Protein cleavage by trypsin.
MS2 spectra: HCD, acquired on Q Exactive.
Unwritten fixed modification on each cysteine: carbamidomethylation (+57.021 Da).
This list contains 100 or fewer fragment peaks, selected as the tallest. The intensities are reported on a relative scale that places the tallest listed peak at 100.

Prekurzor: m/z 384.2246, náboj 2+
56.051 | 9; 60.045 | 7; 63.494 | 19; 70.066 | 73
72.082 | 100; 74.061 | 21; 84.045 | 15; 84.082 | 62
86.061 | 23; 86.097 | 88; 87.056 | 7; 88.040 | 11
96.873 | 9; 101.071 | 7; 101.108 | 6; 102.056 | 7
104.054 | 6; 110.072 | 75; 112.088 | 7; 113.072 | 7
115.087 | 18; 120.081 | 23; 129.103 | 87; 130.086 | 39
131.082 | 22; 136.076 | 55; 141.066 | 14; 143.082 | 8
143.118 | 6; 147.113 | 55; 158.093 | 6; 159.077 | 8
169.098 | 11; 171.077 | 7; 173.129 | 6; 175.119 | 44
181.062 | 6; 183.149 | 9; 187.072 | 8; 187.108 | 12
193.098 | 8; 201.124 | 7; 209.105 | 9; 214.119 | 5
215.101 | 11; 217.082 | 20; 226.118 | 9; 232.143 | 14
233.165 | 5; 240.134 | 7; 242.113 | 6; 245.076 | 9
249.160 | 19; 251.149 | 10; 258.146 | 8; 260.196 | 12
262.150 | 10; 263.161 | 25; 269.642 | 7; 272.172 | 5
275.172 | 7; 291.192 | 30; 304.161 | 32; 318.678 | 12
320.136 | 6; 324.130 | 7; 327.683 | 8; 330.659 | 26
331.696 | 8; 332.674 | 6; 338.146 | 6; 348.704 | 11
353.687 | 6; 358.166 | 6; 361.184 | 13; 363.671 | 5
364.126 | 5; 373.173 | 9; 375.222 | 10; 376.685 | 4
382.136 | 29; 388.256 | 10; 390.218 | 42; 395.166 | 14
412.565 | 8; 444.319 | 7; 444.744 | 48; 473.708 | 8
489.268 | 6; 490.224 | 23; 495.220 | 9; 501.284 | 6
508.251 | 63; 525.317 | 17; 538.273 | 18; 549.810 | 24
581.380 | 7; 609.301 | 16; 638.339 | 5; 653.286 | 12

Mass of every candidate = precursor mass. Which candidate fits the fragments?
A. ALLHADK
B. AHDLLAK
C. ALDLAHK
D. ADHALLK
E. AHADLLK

Best fit: D
b and y ion matches: 2 for A, 5 for B, 2 for C, 10 for D and 6 for E.

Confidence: 98%
Fragment ions: {"84.082": "imm K-NH3", "86.097": "imm L/I", "88.040": "imm D", "101.108": "imm K", "110.072": "imm H", "129.103": "y1-H2O", "130.086": "y1-NH3", "147.113": "y1", "159.077": "a2", "187.072": "b2", "260.196": "y2", "291.192": "y5 2+", "324.130": "b3", "348.704": "y6 2+", "375.222": "prec-H2O 2+", "395.166": "b4", "444.319": "y4", "508.251": "b5", "581.380": "y5"}